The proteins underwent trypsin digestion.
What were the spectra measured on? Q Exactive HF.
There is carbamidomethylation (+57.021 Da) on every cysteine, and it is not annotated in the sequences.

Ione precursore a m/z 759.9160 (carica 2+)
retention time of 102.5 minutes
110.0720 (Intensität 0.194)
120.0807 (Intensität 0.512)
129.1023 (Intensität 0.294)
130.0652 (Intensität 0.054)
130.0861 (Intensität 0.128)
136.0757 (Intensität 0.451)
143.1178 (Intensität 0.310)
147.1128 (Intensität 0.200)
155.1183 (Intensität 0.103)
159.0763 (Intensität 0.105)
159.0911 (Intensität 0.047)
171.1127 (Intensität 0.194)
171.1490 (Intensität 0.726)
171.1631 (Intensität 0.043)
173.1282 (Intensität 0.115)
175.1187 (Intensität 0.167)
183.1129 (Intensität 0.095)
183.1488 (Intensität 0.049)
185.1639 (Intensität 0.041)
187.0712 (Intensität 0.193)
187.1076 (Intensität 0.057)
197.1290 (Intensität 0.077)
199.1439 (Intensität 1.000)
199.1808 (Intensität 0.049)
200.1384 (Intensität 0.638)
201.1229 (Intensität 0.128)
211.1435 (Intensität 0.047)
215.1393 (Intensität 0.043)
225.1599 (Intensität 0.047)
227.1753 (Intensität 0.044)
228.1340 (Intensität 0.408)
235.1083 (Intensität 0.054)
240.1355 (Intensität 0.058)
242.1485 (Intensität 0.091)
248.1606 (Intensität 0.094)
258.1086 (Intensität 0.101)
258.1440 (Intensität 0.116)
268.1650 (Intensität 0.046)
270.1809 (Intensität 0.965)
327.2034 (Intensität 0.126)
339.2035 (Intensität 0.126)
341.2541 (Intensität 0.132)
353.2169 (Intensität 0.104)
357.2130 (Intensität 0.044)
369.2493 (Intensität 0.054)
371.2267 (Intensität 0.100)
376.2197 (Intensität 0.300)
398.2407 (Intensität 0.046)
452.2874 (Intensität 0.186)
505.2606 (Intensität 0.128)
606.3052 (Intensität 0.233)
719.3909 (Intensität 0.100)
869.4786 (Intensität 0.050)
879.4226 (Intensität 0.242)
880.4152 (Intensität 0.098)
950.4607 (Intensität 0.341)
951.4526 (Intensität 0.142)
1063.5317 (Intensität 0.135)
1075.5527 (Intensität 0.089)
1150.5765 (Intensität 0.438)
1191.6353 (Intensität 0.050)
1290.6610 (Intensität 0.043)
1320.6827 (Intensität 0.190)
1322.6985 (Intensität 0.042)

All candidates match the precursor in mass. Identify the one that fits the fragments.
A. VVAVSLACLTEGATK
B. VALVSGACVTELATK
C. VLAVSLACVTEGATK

Option A, VVAVSLACLTEGATK. b and y ions with a match: 13 for A, 3 for B and 5 for C.

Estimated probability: 99%
Labelled peaks: 199.14 [b2]; 270.18 [b3]; 171.15 [a2]; 1150.58 [y11]; 950.46 [y9]; 143.12 [internal-VA-28]; 376.22 [y4]; 129.10 [y1-18]; 879.42 [y8]; 606.31 [y6]; 147.11 [y1]; 171.11 [internal-VA]; 187.07 [internal-EG]; 1320.68 [y13]; 341.25 [a4]; 130.09 [y1-17]; 505.26 [y5]; 201.12 [internal-SL]; 258.14 [internal-AVS]; 173.13 [internal-SL-28]; 159.08 [internal-EG-28]; 258.11 [internal-EGA]; 371.23 [internal-AVSL]; 719.39 [y7]; 183.11 [internal-SL-18]; 248.16 [y2]; 197.13 [internal-LT-18]; 240.14 [internal-AVS-18]; 187.11 [internal-VS]; 369.25 [b4]; 357.21 [internal-VAVS]; 215.14 [internal-LT]